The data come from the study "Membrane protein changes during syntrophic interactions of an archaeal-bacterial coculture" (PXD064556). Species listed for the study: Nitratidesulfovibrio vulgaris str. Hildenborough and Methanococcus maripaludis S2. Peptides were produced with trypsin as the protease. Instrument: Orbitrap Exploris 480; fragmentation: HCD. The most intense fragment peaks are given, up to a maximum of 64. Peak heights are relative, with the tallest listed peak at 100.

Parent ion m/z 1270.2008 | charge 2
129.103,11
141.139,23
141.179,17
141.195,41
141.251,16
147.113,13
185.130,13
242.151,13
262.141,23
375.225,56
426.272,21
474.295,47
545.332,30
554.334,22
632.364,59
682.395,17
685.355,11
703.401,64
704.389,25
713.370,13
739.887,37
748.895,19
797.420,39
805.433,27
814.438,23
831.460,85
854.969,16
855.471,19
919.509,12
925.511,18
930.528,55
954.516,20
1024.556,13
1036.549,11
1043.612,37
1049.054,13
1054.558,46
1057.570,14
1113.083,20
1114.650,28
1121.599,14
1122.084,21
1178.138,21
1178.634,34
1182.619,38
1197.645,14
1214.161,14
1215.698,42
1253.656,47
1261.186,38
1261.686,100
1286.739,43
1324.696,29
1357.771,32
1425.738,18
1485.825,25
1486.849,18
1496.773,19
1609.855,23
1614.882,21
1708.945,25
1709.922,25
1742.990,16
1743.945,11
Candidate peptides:
1. IALQQQDKEQAATALVQASAVLDK (0.99)
PTMs: none
Monoisotopic mass: 2538.3653 Da
Mass error: +8.5 ppm
Intensity explained: 86%
Bonds covered: 22 of 23
Protein match: Small ribosomal subunit protein bS20 (rpsT, Q72AU4)
Location: 37-60
Neutral mass: 2538.387 Da
Residues the ladder does not order: I1-A2
Peak assignments: 147.11 is y1 +K, 262.14 is y2 +D, 375.23 is y3 +L, 474.30 is y4 +V, 545.33 is y5 +A, 632.36 is y6 +S, 703.40 is y7 +A, 831.46 is y8 +Q, 930.53 is y9 +V, 1043.61 is y10 +L, 1114.65 is y11 +A, 1215.70 is y12 +T, 1286.74 is y13 +A, 1357.77 is y14 +A, 1485.83 is y15 +Q, 1614.88 is y16 +E, 1742.99 is y17 +K, 1057.57 is y20++ +QQD, 1121.60 is y21++ +Q, 1178.14 is y22++ +L, 185.13 is b2 +IA, 426.27 is b4 +LQ, 554.33 is b5 +Q, 682.40 is b6 +Q, 797.42 is b7 +D, 925.51 is b8 +K, 1054.56 is b9 +E, 1182.62 is b10 +Q, 1253.66 is b11 +A, 1324.70 is b12 +A, 1425.74 is b13 +T, 713.37 is b13++, 1496.77 is b14 +A, 748.90 is b14++, 1609.86 is b15 +L, 805.43 is b15++, 1708.95 is b16 +V, 854.97 is b16++, 954.52 is b18++ +QA, 129.10 is y1-H2O, 814.44 is y8-NH3, 1049.05 is y20-NH3++, 1113.08 is y21-NH3++, 1036.55 is b9-H2O, 739.89 is b14-H2O++, 1024.56 is b20-H2O++, 1261.19 is precursor-H2O++, 1261.69 is precursor-NH3++, 242.15 is internal-LQ, 855.47 is b16++ isotope, 1178.63 is y22++ isotope